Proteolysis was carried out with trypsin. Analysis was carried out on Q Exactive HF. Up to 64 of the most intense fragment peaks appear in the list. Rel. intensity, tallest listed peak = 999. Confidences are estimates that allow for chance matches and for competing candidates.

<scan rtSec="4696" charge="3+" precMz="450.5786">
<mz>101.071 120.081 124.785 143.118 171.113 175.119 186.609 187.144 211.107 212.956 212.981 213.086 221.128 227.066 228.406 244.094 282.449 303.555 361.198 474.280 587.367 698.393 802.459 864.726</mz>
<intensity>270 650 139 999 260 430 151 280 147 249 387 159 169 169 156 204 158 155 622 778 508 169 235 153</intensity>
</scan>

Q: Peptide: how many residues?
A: Residues: 11.

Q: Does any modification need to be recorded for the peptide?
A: No, there is none to report.

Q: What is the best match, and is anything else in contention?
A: GLETFSQLIWR [secure]

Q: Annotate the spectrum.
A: 175.119 = y_1, 361.198 = y_2, 474.280 = y_3, 587.367 = y_4, 802.459 = y_6, 171.113 = b_2, 698.393 = y_5-NH3, 143.118 = a_2, 101.071 = immonium Q, 120.081 = immonium F